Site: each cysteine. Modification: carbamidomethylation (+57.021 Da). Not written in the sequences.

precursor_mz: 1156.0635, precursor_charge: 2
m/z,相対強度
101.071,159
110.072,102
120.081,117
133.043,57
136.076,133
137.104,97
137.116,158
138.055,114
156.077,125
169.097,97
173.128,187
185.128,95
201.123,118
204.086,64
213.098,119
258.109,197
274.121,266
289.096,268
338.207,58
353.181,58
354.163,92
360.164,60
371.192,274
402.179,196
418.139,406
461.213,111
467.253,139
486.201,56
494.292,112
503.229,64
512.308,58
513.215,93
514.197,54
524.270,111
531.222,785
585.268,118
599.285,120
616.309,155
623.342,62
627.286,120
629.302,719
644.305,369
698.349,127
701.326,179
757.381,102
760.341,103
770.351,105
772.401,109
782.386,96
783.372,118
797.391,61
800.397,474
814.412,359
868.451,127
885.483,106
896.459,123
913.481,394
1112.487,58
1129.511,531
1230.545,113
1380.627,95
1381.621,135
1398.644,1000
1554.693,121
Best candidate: LCQEILGVPATPGTNMPATFGH (99%)
Mods: only the fixed ones
Precursor mass error: -0.5 ppm
Explained intensity: 71%
Protein's organism: Homo sapiens
Order taken from the database: L1-C2, P9-A10, P12-N15, P17-A18
Fragment annotation: 1398.644 is y14 | 531.222 is b4 | 629.302 is y6 | 1129.511 is y11 | 418.139 is int(CQE) | 913.481 is b8 | 644.305 is b5 | 814.412 is b7 | 371.192 is int(QEI) | 289.096 is int(CQ) | 274.121 is b2 | 258.109 is int(QE) | 402.179 is b3 | 101.071 is imm Q | 616.309 is a5 | 1381.621 is y14-NH3 | 156.077 is y1 | 896.459 is b8-NH3 | 627.286 is b5-NH3 | 213.098 is y2 | 120.081 is imm F | 1230.545 is y12 | 461.213 is y4 | 885.483 is a8 | 760.341 is y7 | 757.381 is b6 | 110.072 is imm H | 169.097 is int(PA) | 1380.627 is y14-H2O | 513.215 is b4-H2O | 503.229 is a4 | 797.391 is b7-NH3 | 360.164 is y3 | 1112.487 is y11-NH3 | 353.181 is int(QEI-H2O) | 133.043 is imm C(cam) | 514.197 is b4-NH3

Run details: This one is from Homo sapiens. Sample conditions: material: formalin-fixed paraffin-embedded tumor tissue; clinical group: diffuse large B-cell lymphoma; mixed: patient tumor and super-SILAC cell line standard; extract: tryptic peptides, strong anion exchange fractionation. Fragmentation mode: HCD.